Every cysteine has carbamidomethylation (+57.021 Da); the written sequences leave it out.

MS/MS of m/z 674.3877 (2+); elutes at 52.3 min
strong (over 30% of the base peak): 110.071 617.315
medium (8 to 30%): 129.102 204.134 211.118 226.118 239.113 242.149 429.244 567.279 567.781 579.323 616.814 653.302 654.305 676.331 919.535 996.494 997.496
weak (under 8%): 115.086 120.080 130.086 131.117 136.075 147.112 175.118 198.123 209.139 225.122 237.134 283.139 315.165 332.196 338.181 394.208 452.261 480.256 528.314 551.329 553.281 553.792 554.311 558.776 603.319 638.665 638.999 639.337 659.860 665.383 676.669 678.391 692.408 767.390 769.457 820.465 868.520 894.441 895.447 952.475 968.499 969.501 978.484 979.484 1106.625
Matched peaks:
147.112 → y1 +K
204.134 → y2 +G
332.196 → y3 +Q
429.244 → y4 +P
528.314 → y5 +V
769.457 → y7 +IQ
868.520 → y8 +V
1106.625 → y10 +TH
242.149 → b2 +LQ
480.256 → b4 +TH
579.323 → b5 +V
692.408 → b6 +I
820.465 → b7 +Q
919.535 → b8 +V
129.102 → y1-H2O
130.086 → y1-NH3
315.165 → y3-NH3
225.122 → b2-NH3
452.261 → a4
551.329 → a5
665.383 → precursor-H2O++
198.123 → internal PQ-CO
209.139 → internal HV-CO
211.118 → internal TH-CO
226.118 → internal PQ
237.134 → internal HV
239.113 → internal TH
283.139 → internal PQG
338.181 → internal THV
110.071 → imm H
Best match: LQTHVIQVPQGK 0.99
Molecular formula: C60H102N18O17
Mass error: -4.6 ppm
Intensity explained: 54%
From protein: PHD finger protein 10 (PHF10, Q8WUB8)
Neutral mass: 1346.761 Da
Residues the ladder does not order: L1-Q2, T3-H4

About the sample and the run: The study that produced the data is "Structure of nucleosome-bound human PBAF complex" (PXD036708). Sample species: Homo sapiens. Recorded for this sample: strain: Expi293F; material: purified recombinant PBAF complex bound to acetylated nucleosome; treatment: DSS cross-linking with ADP-BeF3. Digestion enzyme: trypsin. Fragmentation was carried out by HCD, with Q Exactive as the instrument.